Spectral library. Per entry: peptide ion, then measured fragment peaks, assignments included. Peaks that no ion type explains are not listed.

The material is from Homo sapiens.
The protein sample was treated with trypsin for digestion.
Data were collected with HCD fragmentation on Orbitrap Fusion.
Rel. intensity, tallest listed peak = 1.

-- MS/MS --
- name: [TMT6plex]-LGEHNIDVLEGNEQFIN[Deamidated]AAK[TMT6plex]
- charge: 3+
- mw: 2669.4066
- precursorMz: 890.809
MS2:
(120.080, 0.04) "imm. F"
(172.071, 0.02) "internal GN"
(187.071, 0.01) "internal GE"
(215.103, 0.01) "internal DV"
(215.139, 0.01) "internal LE-CO"
(226.082, 0.02) "internal NE-H2O"
(228.135, 0.02) "internal NI"
(230.170, 0.14) "tag ion"
(240.098, 0.02) "internal EQ-H2O"
(243.134, 0.03) "internal LE"
(244.092, 0.03) "internal NE"
(248.138, 0.02) "internal QF-CO"
(258.106, 0.03) "internal EQ"
(276.134, 0.02) "internal QF"
(283.102, 0.03) "internal EGN-H2O"
(300.155, 0.01) "internal LEG"
(301.114, 0.05) "internal EGN"
(315.260, 0.01) "a1+"
(328.186, 0.01) "internal IDV"
(333.691, 0.11) "b4++"
(342.204, 0.01) "internal VLE"
(343.162, 0.02) "internal NID"
(343.250, 0.02) "b1+"
(372.151, 0.02) "internal NEQ"
(376.275, 0.17) "y1+"
(390.713, 0.35) "b5++"
(400.274, 0.02) "b2+"
(429.173, 0.01) "internal GNEQ"
(430.159, 0.02) "internal EGNE"
(447.251, 0.08) "b6++"
(447.313, 0.18) "y2+"
(480.218, 0.02) "internal HNID"
(495.762, 0.04) "b7-H2O++"
(496.257, 0.09) "b7-NH3++"
(501.319, 0.03) "a3+"
(504.768, 1.00) "b7++"
(518.348, 0.51) "y3+"
(529.316, 0.12) "b3+"
(545.792, 0.02) "b8-NH3++"
(554.302, 0.28) "b8++"
(610.844, 0.07) "b9++"
(615.362, 0.02) "y4-H2O+"
(616.351, 0.04) "y4-NH3+"
(633.375, 0.60) "y4+"
(638.383, 0.03) "a4+"
(666.376, 0.11) "b4+"
(675.364, 0.06) "b10++"
(703.877, 0.04) "b11++"
(746.460, 0.21) "y5+"
(760.900, 0.03) "b12++"
(761.398, 0.03) "b12++ isotope"
(780.418, 0.14) "b5+"
(816.409, 0.01) "b13-H2O++"
(816.909, 0.02) "b13-NH3++"
(825.418, 0.05) "b13++"
(880.935, 0.01) "b14-NH3++"
(991.505, 0.01) "b7-NH3+"
(1004.561, 0.03) "y7-NH3+"
(1008.529, 0.27) "b7+"
(1021.579, 0.03) "y7+"
(1079.595, 0.03) "a8+"
(1107.597, 0.16) "b8+"
(1220.681, 0.09) "b9+"
(1321.697, 0.03) "y10+"
(1349.716, 0.06) "b10+"
(1406.746, 0.02) "b11+"
(1520.780, 0.02) "b12+"
(1649.816, 0.02) "b13+"
Certainty: very high, 99%

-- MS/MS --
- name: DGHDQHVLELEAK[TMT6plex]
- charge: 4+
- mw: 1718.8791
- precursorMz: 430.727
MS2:
(215.139, 0.04) "internal LE-CO"
(224.160, 0.06) "y2++"
(230.170, 0.61) "tag ion"
(243.134, 0.09) "internal LE"
(310.114, 0.06) "b3+"
(345.633, 0.51) "b6++"
(376.275, 1.00) "y1+"
(395.166, 0.46) "b7++"
(425.142, 0.08) "b4+"
(447.313, 0.58) "y2+"
(451.710, 0.18) "b8++"
(516.230, 0.18) "b9++"
(518.210, 0.03) "internal HDQH"
(553.200, 0.10) "b5+"
(558.346, 0.20) "y3-H2O+"
(576.355, 0.04) "y3+"
(662.264, 0.10) "a6+"
(690.259, 0.38) "b6+"
(789.327, 0.15) "b7+"
Certainty: very high, 99%

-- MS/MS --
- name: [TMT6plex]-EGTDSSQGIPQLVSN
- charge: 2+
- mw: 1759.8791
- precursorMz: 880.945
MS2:
(133.060, 0.11) "y1+"
(202.082, 0.03) "y2-H2O+"
(203.065, 0.07) "y2-NH3+"
(220.092, 0.18) "y2+"
(230.169, 0.78) "tag ion"
(300.192, 0.03) "internal LVS"
(339.201, 0.66) "internal IPQ"
(359.212, 0.07) "b1+"
(416.234, 0.03) "b2+"
(438.269, 0.13) "internal PQLV"
(517.279, 0.04) "b3+"
(632.306, 0.34) "b4+"
(657.351, 0.07) "y6+"
(719.333, 0.11) "b5+"
(778.379, 0.04) "a6+"
(788.358, 0.03) "b6-H2O+"
(806.376, 0.11) "b6+"
(906.436, 0.08) "a7+"
(916.424, 0.04) "b7-H2O+"
(934.429, 0.24) "b7+"
(963.451, 0.08) "a8+"
(991.449, 1.00) "b8+"
(1076.538, 0.34) "a9+"
(1104.533, 0.50) "b9+"
(1329.633, 0.03) "b11+"
Certainty: very high, 99%

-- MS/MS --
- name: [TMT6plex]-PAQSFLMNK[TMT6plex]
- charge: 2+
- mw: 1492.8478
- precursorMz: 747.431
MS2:
(120.081, 0.07) "imm. F"
(230.170, 1.00) "tag ion"
(370.263, 0.09) "a2+"
(376.275, 0.21) "y1+"
(398.259, 0.14) "b2+"
(490.319, 0.13) "y2+"
(498.323, 0.04) "a3+"
(526.318, 0.17) "b3+"
(585.357, 0.06) "a4+"
(613.347, 0.11) "b4+"
(621.357, 0.15) "y3+"
(732.420, 0.07) "a5+"
(734.446, 0.09) "y4+"
(738.423, 0.03) "prec-H2O++"
(738.918, 0.05) "prec-NH3++"
(742.407, 0.03) "b5-H2O+"
(760.418, 0.15) "b5+"
(873.505, 0.17) "b6+"
(881.510, 0.08) "y5+"
(968.547, 0.12) "y6+"
(976.542, 0.02) "a7+"
(1004.540, 0.06) "b7+"
(1079.584, 0.03) "y7-NH3+"
(1096.603, 0.05) "y7+"
(1118.587, 0.05) "b8+"
(1167.632, 0.05) "y8+"
Certainty: very high, 99%